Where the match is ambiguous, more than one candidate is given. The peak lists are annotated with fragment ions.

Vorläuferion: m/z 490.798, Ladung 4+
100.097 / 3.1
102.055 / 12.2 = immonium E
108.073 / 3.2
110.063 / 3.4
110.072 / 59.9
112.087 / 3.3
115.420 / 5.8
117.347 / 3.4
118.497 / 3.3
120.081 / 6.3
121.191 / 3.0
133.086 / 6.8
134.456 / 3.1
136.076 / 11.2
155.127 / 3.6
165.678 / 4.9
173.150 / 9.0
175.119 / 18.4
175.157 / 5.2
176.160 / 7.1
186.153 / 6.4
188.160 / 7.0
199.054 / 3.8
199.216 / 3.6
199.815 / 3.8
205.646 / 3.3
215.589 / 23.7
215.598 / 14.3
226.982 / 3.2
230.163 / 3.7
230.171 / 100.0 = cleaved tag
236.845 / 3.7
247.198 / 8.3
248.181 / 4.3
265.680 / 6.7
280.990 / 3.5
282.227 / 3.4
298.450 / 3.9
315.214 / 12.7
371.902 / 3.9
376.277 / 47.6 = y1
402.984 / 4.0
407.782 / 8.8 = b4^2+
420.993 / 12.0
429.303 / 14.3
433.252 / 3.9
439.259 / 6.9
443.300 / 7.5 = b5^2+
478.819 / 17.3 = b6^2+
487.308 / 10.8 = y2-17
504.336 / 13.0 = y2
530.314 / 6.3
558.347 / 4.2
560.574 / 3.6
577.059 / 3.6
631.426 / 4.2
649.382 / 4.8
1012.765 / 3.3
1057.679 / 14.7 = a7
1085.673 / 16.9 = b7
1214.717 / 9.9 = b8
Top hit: [TMT6plex]-AK[TMT6plex]VGAAEEELQK[TMT6plex]
Chance of being right: 0.99
Also possible: -
Mods: a TMT 6/10/11-plex tag on the N-terminus, a TMT 6/10/11-plex tag on K2 and a TMT 6/10/11-plex tag on K12 | Explained intensity: 42% | Backbone bonds with an ion: 7 of 11 | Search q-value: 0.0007 | Protein's organism: Homo sapiens

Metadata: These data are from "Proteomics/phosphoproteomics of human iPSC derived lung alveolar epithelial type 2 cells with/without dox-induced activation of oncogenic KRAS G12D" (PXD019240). Organism of origin: Homo sapiens. Conditions of this sample: strain: iPSC line with NKX2-1 GFP and SFTPC tdTomato reporters; material: iPSC-derived alveolar epithelial type 2 cells; genotype: doxycycline-inducible KRAS G12D in AAVS1; extract: whole proteome; tmt mix: doxycycline vs vehicle. The proteins underwent trypsin digestion. Spectrometer: Q Exactive HF-X. Processing: isotope clusters collapsed and converted to charge 1; other peaks left as measured.